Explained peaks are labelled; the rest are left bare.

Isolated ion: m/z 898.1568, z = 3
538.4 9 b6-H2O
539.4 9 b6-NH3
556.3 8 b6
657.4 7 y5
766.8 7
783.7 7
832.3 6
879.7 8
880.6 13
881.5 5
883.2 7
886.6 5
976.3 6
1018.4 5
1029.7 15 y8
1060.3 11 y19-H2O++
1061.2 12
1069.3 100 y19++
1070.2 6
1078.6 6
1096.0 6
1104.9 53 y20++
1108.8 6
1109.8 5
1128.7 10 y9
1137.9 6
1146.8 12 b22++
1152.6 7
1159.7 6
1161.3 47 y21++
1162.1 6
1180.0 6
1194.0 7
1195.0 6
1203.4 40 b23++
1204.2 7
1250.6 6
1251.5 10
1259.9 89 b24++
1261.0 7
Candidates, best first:
#1 GNTVLAPGDDIIALTLVENEQQLLR (0.90)
Molecular formula: C117H198N32O40
Theoretical neutral mass: 2691.4443 Da
Mass error: +1.6 ppm
Explained intensity: 69%
Bonds covered: 9 of 24
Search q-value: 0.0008
Residues the ladder does not order: G1-V4, P7-L16, E18-E20

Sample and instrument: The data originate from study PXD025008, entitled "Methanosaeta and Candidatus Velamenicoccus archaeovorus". Proteolysis: trypsin. How were the spectra acquired? On LTQ Orbitrap Velos, using CID. Expect fragment mass errors of up to 0.5 m/z.